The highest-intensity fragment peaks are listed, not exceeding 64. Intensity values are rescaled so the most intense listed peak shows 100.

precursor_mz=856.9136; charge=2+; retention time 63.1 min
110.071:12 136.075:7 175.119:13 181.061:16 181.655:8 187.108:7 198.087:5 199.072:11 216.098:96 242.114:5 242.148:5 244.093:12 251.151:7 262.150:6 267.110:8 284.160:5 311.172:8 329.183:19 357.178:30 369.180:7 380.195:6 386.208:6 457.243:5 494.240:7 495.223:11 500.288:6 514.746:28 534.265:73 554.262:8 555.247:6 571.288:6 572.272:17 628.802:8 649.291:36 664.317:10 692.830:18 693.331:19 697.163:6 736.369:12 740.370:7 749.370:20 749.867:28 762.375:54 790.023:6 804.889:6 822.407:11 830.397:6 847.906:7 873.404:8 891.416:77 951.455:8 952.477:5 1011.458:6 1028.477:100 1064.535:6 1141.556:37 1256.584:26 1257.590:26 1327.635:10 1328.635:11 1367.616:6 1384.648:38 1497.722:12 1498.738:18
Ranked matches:
- SQLGADIHEIDNSASR, 99%
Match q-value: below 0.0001
Protein match: Probable fatty acid synthase Fas (Fatty acid synthetase) (fas, P95029)
Protein positions: 679-694
Species: Mycobacterium tuberculosis
Neutral mass: 1711.813 Da
Fragment annotation: y9 at 1028.477, b2 at 216.098, y8 at 891.416, y5 at 534.265, y7 at 762.375, y13 at 1384.648, y10 at 1141.556, y6 at 649.291, internal-LGAD at 357.178, y9++ at 514.746, y14++ isotope at 749.867, y11 isotope at 1257.590, y11 at 1256.584, y14++ at 749.370, y13++ isotope at 693.331, b3 at 329.183, y14 isotope at 1498.738, y13++ at 692.830, b6 at 572.272, y1 at 175.119, internal-GAD at 244.093, imm. H at 110.071, y14 at 1497.722, b8 at 822.407, y12 isotope at 1328.635, b2-NH3 at 199.072, internal-DIHE at 495.223, y12++ at 664.317, y12 at 1327.635, b3-H2O at 311.172, internal-HE at 267.110, b6-H2O at 554.262, y8-H2O at 873.404, y11++ at 628.802, b9 at 951.455, parent-H2O++ at 847.906, y14-H2O++ at 740.370, internal-IH at 251.151, b4-NH3 at 369.180, b10 at 1064.535, y9-NH3 at 1011.458, internal-IHE at 380.195, b4 at 386.208, y15-NH3++ at 804.889, y2 at 262.150, b6-NH3 at 555.247, y10++ at 571.288, y13-NH3 at 1367.616, b2-H2O at 198.087, b5 at 457.243, internal-QL at 242.148

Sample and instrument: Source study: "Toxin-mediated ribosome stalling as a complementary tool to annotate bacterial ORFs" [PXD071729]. The sample was prepared from Mycobacterium tuberculosis H37Rv. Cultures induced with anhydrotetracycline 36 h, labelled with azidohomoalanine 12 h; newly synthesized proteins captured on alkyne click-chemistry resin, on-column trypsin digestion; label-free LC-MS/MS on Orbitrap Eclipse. Proteins were digested with trypsin. The mass spectrometer used for acquisition was Orbitrap Eclipse.